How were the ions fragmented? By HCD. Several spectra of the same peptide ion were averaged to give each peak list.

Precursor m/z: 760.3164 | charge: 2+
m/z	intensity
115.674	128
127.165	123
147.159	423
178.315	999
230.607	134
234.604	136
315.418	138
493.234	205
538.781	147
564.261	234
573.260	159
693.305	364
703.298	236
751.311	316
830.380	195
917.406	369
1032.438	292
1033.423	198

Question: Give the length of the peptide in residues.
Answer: Number of residues: 15.

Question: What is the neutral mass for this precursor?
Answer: Neutral mass = 2 × (m/z − 1.00728) = 1518.618 Da.

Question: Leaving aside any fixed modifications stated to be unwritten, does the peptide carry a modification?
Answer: No reportable modification.

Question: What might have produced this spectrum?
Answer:
  DGSDLDSHEASSGSR	99%

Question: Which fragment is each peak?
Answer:
m/z 493.234: y5
m/z 564.261: y6
m/z 573.260: y11++
m/z 693.305: y7
m/z 751.311: precursor-H2O++
m/z 830.380: y8
m/z 917.406: y9
m/z 1032.438: y10